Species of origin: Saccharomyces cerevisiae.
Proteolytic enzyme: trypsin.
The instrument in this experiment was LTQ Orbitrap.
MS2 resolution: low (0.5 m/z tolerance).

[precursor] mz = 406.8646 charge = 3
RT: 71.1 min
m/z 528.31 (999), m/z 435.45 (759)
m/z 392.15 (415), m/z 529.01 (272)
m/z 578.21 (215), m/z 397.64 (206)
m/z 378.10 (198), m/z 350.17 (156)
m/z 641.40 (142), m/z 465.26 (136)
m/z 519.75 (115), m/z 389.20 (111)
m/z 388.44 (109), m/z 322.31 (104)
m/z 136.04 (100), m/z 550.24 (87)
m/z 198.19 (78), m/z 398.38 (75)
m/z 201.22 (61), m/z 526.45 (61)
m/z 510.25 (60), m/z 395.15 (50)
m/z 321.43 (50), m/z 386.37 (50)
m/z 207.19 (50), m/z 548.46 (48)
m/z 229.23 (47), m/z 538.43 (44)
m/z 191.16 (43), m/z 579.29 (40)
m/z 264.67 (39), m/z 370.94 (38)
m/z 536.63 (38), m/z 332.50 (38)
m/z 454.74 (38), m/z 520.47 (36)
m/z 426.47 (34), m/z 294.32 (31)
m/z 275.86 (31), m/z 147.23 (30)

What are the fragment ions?
- 147.23: y1 +K
- 207.19: y3^2+ +EH
- 264.67: y4^2+ +D
- 641.40: y5 +I
- 321.43: y5^2+
- 378.10: y6^2+ +I
- 435.45: y7^2+ +D
- 350.17: b2 +YW
- 465.26: b3 +D
- 578.21: b4 +I
- 510.25: y4-18
- 322.31: a2
- 528.31: y4 or y8^2+
- 136.04: imm. Y
- 579.29: b4 13C

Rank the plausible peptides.
1) YWDIIDEHK	confident

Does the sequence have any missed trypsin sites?
Missed cleavages: none.

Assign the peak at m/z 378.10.
Peak at m/z 378.10, assigned y6^2+: the last 6 residues (IIDEHK), charge 2+.